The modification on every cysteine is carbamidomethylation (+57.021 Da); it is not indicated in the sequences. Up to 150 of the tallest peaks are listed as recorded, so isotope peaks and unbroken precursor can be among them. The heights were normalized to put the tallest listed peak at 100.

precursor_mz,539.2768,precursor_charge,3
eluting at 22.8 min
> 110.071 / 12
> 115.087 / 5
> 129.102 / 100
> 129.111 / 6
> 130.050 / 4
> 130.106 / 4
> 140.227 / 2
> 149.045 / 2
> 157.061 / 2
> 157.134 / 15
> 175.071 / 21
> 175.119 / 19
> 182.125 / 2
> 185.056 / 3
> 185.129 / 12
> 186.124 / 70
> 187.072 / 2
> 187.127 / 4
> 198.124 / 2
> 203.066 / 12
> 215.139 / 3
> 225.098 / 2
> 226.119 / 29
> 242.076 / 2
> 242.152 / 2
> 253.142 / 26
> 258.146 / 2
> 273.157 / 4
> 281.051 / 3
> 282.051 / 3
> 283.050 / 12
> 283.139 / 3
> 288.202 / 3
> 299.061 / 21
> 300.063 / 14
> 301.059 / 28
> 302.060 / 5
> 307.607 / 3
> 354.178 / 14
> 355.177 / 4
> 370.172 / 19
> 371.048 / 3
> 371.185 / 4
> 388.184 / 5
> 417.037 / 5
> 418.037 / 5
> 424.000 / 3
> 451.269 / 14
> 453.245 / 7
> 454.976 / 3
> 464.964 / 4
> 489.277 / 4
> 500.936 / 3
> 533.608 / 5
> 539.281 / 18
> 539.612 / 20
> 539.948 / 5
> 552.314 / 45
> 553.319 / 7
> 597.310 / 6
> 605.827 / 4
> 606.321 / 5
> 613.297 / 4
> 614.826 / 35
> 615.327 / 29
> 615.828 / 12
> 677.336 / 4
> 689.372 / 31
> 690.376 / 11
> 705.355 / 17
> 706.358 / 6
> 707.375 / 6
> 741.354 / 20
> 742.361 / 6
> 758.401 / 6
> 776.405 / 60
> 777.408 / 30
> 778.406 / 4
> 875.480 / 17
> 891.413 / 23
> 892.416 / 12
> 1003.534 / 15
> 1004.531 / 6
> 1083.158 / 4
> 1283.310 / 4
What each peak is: 175.119 -> y1 +R, 288.202 -> y2 +I, 451.269 -> y3 +Y, 552.314 -> y4 +T, 689.372 -> y5 +H, 776.405 -> y6 +S, 875.480 -> y7 +V, 1003.534 -> y8 +Q, 614.826 -> y10^2 +PQ, 707.375 -> y12^2 +GK, 500.936 -> y13^3 +S, 203.066 -> b2 +DS, 388.184 -> b4 +GK, 613.297 -> b6 +PQ, 741.354 -> b7 +Q, 371.185 -> b7^2, 758.401 -> y6-H2O, 605.827 -> y10-H2O^2, 606.321 -> y10-NH3^2, 185.056 -> b2-H2O, 242.076 -> b3-H2O, 370.172 -> b4-H2O, 175.071 -> a2, 533.608 -> parent-NH3^3, 539.281 -> parent^3, 186.124 -> int GK, 198.124 -> int PQ-CO, 225.098 -> int SH, 226.119 -> int PQ, 273.157 -> int SGK, 354.178 -> int PQQ, 453.245 -> int PQQV, 677.336 -> int PQQVSH, 110.071 -> H immonium, 187.127 -> int GK M+1, 539.612 -> parent^3 M+1, 539.948 -> parent^3 M+2, 553.319 -> y4 M+1, 615.327 -> y10^2 M+1, 615.828 -> y10^2 M+2, 690.376 -> y5 M+1, 742.361 -> b7 M+1, 777.408 -> y6 M+1, 778.406 -> y6 M+2, 1004.531 -> y8 M+1
Leading candidate: DSGKPQQVSHTYIR, 99%
Chemical formula: C69H110N22O23
Mass error: -1.8 ppm
Share of listed intensity explained: 63%
Protein's organism: Homo sapiens
Precursor neutral mass: 1614.809 Da
Order not fixed by the main ion series: G3-K4, P5-Q6

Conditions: The origin of the sample is Homo sapiens. enzyme=trypsin. Fragmentation mode: HCD.